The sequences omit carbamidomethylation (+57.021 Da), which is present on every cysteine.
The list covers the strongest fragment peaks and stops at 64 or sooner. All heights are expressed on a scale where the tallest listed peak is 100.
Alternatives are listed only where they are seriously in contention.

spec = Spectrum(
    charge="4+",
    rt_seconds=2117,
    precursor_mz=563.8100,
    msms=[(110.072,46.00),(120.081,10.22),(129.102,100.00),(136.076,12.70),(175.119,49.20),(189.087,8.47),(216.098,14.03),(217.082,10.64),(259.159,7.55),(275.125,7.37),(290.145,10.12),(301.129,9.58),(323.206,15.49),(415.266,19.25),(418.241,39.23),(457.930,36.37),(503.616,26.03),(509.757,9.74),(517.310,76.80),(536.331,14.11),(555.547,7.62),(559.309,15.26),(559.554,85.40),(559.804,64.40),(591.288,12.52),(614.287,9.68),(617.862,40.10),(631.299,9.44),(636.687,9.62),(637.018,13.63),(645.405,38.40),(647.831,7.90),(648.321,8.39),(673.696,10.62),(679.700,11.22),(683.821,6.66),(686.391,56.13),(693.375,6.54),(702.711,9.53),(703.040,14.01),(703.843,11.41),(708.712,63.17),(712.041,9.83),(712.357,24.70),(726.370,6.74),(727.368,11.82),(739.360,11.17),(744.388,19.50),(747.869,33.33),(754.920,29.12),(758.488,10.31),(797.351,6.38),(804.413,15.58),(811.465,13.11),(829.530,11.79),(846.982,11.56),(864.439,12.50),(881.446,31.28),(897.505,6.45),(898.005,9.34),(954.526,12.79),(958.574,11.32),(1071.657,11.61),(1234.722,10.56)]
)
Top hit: KSENTAIHHYLEALKVKDR, 99%
Theoretical neutral mass: 2251.2073 Da | Error: +1.6 ppm | From protein: Interferon-induced protein with tetratricopeptide repeats 5 (IFIT5, Q13325) | Location: 391-409 | Neutral mass: 2251.211 Da
Explained peaks:
* 175.119 = y1
* 290.145 = y2
* 418.241 = y3
* 517.310 = y4
* 259.159 = y4^2
* 645.405 = y5
* 323.206 = y5^2
* 758.488 = y6
* 829.530 = y7
* 415.266 = y7^2
* 958.574 = y8
* 1071.657 = y9
* 536.331 = y9^2
* 1234.722 = y10
* 617.862 = y10^2
* 686.391 = y11^2
* 457.930 = y11^3
* 754.920 = y12^2
* 503.616 = y12^3
* 811.465 = y13^2
* 846.982 = y14^2
* 897.505 = y15^2
* 954.526 = y16^2
* 636.687 = y16^3
* 679.700 = y17^3
* 708.712 = y18^3
* 631.299 = b6
* 744.388 = b7
* 881.446 = b8
* 509.757 = b9^2
* 591.288 = b10^2
* 647.831 = b11^2
* 712.357 = b12^2
* 747.869 = b13^2
* 804.413 = b14^2
* 693.375 = b18^3
* 727.368 = b7-NH3
* 703.843 = b12-NH3^2
* 739.360 = b13-NH3^2
* 559.309 = parent-H2O^4
* 559.554 = parent-NH3^4
* 189.087 = internal-SE-CO
* 216.098 = internal-NT
* 217.082 = internal-SE
* 275.125 = internal-HH
* 301.129 = internal-HY
* 110.072 = imm. H
* 136.076 = imm. Y
* 559.804 = parent-NH3^4 13C
* 637.018 = y16^3 13C
* 898.005 = y15^2 13C

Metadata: Origin (species): Homo sapiens. The enzyme used for digestion was trypsin. The technique used to fragment the peptides was HCD.